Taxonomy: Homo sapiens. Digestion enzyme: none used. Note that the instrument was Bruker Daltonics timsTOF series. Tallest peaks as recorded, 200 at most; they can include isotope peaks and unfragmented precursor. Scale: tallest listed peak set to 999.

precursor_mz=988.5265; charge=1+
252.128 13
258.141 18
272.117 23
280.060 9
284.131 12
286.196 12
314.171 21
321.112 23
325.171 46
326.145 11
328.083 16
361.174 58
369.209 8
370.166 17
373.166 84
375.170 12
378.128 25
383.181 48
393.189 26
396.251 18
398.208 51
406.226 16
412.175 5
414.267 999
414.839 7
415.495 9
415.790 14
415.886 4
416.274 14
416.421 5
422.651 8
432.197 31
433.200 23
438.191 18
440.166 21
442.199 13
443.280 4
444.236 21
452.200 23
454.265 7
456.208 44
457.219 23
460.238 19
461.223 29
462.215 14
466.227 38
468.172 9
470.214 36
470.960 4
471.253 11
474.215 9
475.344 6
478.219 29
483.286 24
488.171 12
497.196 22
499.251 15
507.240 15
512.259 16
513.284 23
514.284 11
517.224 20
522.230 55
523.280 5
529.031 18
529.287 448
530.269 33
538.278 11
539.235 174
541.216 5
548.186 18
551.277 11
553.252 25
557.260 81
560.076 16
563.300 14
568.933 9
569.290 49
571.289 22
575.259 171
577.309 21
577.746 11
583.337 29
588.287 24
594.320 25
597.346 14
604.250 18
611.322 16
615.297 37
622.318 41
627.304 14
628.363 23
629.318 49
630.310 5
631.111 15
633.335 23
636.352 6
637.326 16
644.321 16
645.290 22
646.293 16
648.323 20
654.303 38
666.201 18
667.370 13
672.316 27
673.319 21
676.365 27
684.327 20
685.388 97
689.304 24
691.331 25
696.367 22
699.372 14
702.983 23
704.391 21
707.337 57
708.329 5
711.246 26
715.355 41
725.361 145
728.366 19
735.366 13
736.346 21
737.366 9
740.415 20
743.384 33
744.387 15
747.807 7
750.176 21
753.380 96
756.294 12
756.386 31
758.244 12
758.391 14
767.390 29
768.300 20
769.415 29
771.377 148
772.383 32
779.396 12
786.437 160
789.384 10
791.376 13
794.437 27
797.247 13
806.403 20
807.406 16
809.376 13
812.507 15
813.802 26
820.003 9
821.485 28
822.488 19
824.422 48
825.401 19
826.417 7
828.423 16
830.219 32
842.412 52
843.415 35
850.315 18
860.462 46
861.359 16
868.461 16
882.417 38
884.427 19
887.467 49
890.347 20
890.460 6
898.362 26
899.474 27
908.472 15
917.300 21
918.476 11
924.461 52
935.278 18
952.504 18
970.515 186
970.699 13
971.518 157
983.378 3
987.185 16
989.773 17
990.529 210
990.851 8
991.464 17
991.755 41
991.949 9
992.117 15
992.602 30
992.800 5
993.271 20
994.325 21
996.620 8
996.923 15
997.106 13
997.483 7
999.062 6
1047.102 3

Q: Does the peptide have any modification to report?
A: No modification to report.

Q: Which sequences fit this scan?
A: TTTGVDPVAK [firm]

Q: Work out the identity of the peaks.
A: 258.141 internal-TGV, 272.117 internal-GVD, 361.174 b4+, 373.166 internal-TGVD, 396.251 y4-H2O+, 414.267 y4+, 460.238 b5+, 512.259 y5-NH3+, 529.287 y5+, 557.260 b6-H2O+, 575.259 b6+, 611.322 y6-NH3+, 628.363 y6+, 644.321 a7+, 654.303 b7-H2O+, 667.370 y7-H2O+, 672.316 b7+, 673.319 b7+ iso1, 685.388 y7+, 743.384 a8+, 744.387 a8+ iso1, 753.380 b8-H2O+, 769.415 y8-NH3+, 771.377 b8+, 772.383 b8+ iso1, 786.437 y8+, 824.422 b9-H2O+, 842.412 b9+, 843.415 b9+ iso1, 887.467 y9+, 970.515 p-H2O+, 971.518 p-H2O+ iso1

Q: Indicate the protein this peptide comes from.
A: Sterol regulatory element-binding protein 1 (SREBF1, P36956), residues 865 to 874.